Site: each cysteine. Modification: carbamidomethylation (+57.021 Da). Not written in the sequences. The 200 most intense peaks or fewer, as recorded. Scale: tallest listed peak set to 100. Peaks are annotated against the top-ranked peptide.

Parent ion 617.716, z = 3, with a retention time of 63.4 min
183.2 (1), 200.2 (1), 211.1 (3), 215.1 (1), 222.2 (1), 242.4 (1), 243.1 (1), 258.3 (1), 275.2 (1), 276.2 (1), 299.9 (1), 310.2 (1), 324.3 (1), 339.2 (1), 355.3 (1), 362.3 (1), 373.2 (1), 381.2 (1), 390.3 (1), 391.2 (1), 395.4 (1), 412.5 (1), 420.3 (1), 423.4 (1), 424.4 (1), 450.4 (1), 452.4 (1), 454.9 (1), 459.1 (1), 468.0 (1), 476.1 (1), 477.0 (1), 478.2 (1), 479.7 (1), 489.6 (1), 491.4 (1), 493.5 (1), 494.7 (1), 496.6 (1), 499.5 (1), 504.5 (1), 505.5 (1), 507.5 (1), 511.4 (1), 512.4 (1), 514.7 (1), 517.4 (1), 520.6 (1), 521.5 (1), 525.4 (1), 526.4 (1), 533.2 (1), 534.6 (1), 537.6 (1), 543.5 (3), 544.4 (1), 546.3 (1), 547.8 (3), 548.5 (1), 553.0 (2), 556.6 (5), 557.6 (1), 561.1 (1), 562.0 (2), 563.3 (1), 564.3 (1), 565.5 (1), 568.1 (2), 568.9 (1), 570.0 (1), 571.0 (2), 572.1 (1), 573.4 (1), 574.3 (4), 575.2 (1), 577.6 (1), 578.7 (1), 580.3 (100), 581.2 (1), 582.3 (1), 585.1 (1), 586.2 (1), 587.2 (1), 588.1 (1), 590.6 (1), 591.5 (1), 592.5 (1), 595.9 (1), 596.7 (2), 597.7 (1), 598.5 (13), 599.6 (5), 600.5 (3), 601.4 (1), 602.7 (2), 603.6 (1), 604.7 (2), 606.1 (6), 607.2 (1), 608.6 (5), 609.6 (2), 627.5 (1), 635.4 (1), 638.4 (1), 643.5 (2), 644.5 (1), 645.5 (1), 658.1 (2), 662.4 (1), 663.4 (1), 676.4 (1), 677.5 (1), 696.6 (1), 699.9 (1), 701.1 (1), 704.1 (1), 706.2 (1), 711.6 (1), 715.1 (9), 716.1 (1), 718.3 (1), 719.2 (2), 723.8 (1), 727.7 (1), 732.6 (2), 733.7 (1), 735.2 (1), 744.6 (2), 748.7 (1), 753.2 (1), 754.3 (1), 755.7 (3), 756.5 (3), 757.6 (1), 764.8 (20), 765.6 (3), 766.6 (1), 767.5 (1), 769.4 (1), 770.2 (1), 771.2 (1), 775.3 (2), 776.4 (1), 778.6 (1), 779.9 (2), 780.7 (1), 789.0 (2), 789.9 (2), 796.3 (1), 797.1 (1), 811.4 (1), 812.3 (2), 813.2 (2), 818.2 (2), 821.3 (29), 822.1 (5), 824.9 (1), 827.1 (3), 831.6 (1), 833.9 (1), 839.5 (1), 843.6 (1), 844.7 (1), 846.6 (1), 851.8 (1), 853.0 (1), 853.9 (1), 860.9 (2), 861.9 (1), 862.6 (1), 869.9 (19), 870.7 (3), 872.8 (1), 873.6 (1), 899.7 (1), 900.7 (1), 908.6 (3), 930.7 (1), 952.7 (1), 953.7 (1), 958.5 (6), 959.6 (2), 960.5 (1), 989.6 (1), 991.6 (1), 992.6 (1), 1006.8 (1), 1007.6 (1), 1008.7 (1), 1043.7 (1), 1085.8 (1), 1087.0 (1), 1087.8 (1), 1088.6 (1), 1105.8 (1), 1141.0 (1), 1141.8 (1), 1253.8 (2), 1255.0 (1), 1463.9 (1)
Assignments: 598.5: y5+, 543.5: y10++, 715.1: y13++, 764.8: y14++, 821.3: y15++, 547.8: y15+++, 869.9: y16++, 211.1: b2+, 732.6: b14++, 755.7: y14-H2O++, 580.3: y16+++ or y5-H2O+, 599.6: y5+ M+1
Putative peptide: IPIVNTKGESTIPLIKK
Certainty: high
Modifications: none | Chemical formula: C85H151N21O24 | Monoisotopic mass: 1850.1241 Da | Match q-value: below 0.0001 | Protein's organism: Staphylococcus aureus | Neutral mass: 1850.126 Da | Residues the ladder does not order: N5-K7, G8-I12, P13-L14, I15-K17

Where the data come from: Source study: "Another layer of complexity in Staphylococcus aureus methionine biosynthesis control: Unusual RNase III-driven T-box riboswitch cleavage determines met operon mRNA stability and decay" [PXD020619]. Species sampled: Staphylococcus aureus subsp. aureus str. Newman. Experimental condition: strain: Newman; material: cells; medium: chemically defined medium without methionine; treatment: methionine addition after methionine deprivation; dose: 10 mM methionine; time: 240 min after methionine addition; method: Orbitrap Elite, label-free. Digestion enzyme: trypsin. Fragmentation by CID. Fragment masses are of low resolution, good to about 0.5 m/z.